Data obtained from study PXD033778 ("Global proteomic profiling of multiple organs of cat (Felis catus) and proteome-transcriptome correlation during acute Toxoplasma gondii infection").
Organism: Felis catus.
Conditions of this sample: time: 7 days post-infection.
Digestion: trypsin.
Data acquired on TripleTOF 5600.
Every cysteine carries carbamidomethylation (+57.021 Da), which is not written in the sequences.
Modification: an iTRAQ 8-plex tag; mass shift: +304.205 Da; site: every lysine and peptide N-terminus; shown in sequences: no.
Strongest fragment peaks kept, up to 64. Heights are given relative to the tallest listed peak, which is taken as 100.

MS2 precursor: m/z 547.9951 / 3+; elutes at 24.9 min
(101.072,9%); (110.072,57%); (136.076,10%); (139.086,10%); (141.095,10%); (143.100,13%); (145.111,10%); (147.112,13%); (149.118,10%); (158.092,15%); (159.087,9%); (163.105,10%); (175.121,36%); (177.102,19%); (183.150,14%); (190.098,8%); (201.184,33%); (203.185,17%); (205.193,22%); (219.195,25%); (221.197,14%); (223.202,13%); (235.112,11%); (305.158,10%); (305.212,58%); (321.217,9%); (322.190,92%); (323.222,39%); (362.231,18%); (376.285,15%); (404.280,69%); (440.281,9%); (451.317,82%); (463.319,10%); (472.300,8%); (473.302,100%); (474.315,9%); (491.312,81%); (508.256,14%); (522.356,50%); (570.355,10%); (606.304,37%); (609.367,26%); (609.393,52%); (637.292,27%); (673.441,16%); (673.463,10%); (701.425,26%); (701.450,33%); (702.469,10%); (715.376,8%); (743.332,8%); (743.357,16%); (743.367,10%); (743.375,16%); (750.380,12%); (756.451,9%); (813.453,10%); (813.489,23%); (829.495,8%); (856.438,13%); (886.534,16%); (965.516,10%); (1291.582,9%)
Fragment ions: 451.317 (y1) | 522.356 (y2) | 609.393 (y3) | 756.451 (y4) | 813.489 (y5) | 404.280 (b1) | 491.312 (b2) | 701.450 (b4) | 829.495 (b5) | 886.534 (b6) | 473.302 (b2-H2O) | 570.355 (b3-H2O) | 376.285 (a1) | 463.319 (a2) | 101.072 (Imm-Q) | 305.212 (whole tag)
Proposed peptides: {"VSPIQGFSAK": 0.99}
Modifications: only the fixed ones
Chemical formula: C61[13C]14H124N18[15N]2O20
Monoisotopic mass: 1640.9711 Da
Explained intensity: 42%
Cleavages seen: 8 of 9
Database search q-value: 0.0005
Protein's organism: Felis catus
Neutral mass: 1640.963 Da